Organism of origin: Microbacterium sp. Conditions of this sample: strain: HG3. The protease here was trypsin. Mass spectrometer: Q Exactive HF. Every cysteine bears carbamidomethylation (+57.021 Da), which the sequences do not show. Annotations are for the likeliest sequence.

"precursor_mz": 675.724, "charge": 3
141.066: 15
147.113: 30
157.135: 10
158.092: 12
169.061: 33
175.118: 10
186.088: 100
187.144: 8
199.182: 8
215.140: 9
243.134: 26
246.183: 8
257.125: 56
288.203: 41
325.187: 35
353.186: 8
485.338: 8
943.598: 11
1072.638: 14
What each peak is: 186.088: b2; 257.125: b3; 169.061: b2-NH3; 147.113: y1; 243.134: internal LE; 1072.638: y10; 158.092: a2; 943.598: y9; 215.140: internal LE-CO; 246.183: y2; 353.186: b4-NH3
Best match: ANALLELDIEGKSQLALVK (strong)
Molecular formula: C90H157N23O29
Matched intensity: 69%
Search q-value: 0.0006
Measured neutral mass: 2024.150 Da
Residues the ladder does not order: A1-N2, L4-I9, G11-L17